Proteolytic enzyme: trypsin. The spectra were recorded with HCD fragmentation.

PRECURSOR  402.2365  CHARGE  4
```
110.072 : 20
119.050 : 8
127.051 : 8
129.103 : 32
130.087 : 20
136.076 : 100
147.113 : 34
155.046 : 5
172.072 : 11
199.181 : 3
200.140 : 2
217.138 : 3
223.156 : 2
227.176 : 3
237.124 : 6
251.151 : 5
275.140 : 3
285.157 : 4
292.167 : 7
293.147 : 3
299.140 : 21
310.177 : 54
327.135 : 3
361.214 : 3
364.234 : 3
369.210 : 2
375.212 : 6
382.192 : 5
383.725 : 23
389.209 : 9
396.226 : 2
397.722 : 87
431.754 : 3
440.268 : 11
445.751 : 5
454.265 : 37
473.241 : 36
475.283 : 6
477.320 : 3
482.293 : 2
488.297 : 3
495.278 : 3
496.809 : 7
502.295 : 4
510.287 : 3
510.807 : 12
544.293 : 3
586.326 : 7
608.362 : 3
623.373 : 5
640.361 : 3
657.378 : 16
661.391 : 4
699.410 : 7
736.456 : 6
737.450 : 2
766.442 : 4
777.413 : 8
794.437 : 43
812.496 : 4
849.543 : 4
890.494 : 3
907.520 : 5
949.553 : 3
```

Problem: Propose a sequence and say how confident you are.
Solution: GNLKMIHILLYYK [0.99]

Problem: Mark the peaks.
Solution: 147.113 is y1, 310.177 is y2, 473.241 is y3, 237.124 is y3++, 586.326 is y4, 699.410 is y5, 812.496 is y6, 949.553 is y7, 475.283 is y7++, 661.391 is y10++, 172.072 is b2, 285.157 is b3, 544.293 is b5, 657.378 is b6, 794.437 is b7, 397.722 is b7++, 907.520 is b8, 454.265 is b8++, 510.807 is b9++, 129.103 is y1-H2O, 130.087 is y1-NH3, 292.167 is y2-H2O, 766.442 is y12-NH3++, 155.046 is b2-NH3, 396.226 is b4-NH3, 777.413 is b7-NH3, 389.209 is b7-NH3++, 890.494 is b8-NH3, 445.751 is b8-NH3++, 502.295 is b9-NH3++, 199.181 is IL-CO internal, 223.156 is IH-CO internal, 227.176 is IL internal, 251.151 is IH internal, 299.140 is YY-CO internal, 327.135 is YY internal, 364.234 is IHI internal, 382.192 is MIH internal, 477.320 is IHIL internal, 495.278 is MIHI internal, 510.287 is KMIH internal, 110.072 is imm H, 136.076 is imm Y

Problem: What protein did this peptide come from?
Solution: 26S proteasome non-ATPase regulatory subunit 10 (PSMD10, O75832), residues 150 to 162.

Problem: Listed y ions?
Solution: y1, y2, y3, y4, y5, y6, y7 and y10.

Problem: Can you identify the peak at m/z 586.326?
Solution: m/z 586.326 is labelled y4, which refers to the last 4 residues (LYYK), charge 1+.

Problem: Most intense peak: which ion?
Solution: m/z 136.076 is imm Y: the immonium ion of tyrosine.